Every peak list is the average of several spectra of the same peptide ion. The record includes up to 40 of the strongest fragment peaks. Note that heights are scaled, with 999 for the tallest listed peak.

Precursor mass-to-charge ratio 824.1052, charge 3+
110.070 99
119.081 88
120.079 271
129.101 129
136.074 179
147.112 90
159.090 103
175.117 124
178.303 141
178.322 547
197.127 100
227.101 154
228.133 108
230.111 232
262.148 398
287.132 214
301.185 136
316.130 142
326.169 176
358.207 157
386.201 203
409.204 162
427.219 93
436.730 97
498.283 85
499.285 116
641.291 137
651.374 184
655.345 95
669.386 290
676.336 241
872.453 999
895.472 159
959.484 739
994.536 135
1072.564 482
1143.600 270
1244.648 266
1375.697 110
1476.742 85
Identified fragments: 159.090 immonium W, 175.117 y1, 197.127 int(PV), 227.101 int(PE), 230.111 b2, 262.148 y2, 287.132 b3, 326.169 int(PEV), 358.207 a4, 386.201 b4, 427.219 int(PEVT), 436.730 y7++, 499.285 b5, 651.374 b7-H2O, 669.386 b7, 676.336 y5, 872.453 y7, 895.472 b9, 959.484 y8, 994.536 b10, 1072.564 y9, 1143.600 y10, 1244.648 y11, 1375.697 y12, 1476.742 y13
Top hit: TQGVLGLPEVTMTALSPVWLDSR - firm
Formula: C110H180N28O34S | Calculated mass: 2469.2937 Da | Share of listed intensity explained: 72% | Backbone bonds with an ion: 16 of 22 | Taxon: Escherichia coli

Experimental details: Sample source (organism): Escherichia coli. Fragmentation was carried out by HCD.